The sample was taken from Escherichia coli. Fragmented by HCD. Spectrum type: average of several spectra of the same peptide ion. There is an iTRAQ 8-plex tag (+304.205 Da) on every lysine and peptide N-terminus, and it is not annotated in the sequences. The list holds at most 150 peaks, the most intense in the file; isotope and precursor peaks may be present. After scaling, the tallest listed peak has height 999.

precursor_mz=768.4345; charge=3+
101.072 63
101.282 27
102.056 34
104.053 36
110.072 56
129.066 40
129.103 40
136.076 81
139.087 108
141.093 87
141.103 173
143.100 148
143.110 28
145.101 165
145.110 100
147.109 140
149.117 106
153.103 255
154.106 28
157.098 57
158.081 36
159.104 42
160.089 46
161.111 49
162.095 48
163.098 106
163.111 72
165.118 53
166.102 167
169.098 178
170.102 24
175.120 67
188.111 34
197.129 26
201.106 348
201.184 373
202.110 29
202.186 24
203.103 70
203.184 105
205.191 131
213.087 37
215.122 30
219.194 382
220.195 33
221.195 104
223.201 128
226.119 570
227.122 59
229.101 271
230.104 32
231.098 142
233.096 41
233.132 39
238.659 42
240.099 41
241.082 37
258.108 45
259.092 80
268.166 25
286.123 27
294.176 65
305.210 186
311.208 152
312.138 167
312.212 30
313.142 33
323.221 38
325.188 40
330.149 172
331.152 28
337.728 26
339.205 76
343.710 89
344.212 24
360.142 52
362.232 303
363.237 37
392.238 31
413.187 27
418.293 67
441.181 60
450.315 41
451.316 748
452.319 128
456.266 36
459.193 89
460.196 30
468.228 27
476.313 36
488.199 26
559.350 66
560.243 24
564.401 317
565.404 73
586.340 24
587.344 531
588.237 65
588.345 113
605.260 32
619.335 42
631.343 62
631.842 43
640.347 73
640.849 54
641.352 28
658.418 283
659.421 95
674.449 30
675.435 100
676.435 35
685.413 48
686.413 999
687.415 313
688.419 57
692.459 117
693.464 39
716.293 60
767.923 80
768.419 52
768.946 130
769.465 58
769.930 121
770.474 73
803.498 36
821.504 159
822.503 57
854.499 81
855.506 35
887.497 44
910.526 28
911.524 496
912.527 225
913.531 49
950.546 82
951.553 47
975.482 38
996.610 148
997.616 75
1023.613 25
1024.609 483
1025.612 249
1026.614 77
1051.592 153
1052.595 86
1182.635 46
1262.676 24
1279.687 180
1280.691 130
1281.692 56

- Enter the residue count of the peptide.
  Residues: 16.

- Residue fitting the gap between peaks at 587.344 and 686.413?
  The spacing of 99.069 matches valine (V), whose residue mass is 99.068.

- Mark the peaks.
  * 101.072 = immonium Q
* 102.056 = immonium E
* 104.053 = immonium M
* 226.119 = internal PAG
* 227.122 = internal PAG isotope
* 268.166 = internal VPA
* 305.210 = whole tag
* 312.138 = internal PMT-18
* 313.142 = internal PMT-18 isotope
* 325.188 = internal PQV
* 330.149 = internal PMT
* 331.152 = internal PMT isotope
* 339.205 = internal PAGL
* 360.142 = internal TEE
* 362.232 = b1
* 363.237 = b1 isotope
* 451.316 = y1
* 452.319 = y1 isotope
* 459.193 = internal PMTE
* 460.196 = internal PMTE isotope
* 488.199 = internal TEEQ
* 559.350 = a3
* 564.401 = y2
* 565.404 = y2 isotope
* 587.344 = b3
* 588.237 = internal PMTEE
* 588.345 = b3 isotope
* 631.343 = y8-18(2+)
* 631.842 = y8-18(2+) isotope
* 640.347 = y8(2+)
* 640.849 = y8(2+) isotope
* 641.352 = y8(2+) 2nd isotope
* 658.418 = a4
* 659.421 = a4 isotope
* 674.449 = y3-18
* 675.435 = y3-17
* 676.435 = y3-17 isotope
* 686.413 = b4
* 687.415 = b4 isotope
* 688.419 = b4 2nd isotope
* 692.459 = y3
* 693.464 = y3 isotope
* 716.293 = internal PMTEEQ
* 803.498 = y4-18
* 821.504 = y4
* 822.503 = y4 isotope
* 854.499 = b6
* 855.506 = b6 isotope
* 911.524 = b7
* 912.527 = b7 isotope
* 913.531 = b7 2nd isotope
* 950.546 = y5
* 951.553 = y5 isotope
* 996.610 = a8
* 997.616 = a8 isotope
* 1024.609 = b8
* 1025.612 = b8 isotope
* 1026.614 = b8 2nd isotope
* 1051.592 = y6
* 1052.595 = y6 isotope
* 1182.635 = y7
* 1279.687 = y8
* 1280.691 = y8 isotope
* 1281.692 = y8 2nd isotope

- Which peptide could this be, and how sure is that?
  GPQVPAGLPMTEEQLK
Reliability: secure

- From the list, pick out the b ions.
  b1, b3, b4, b6, b7 and b8.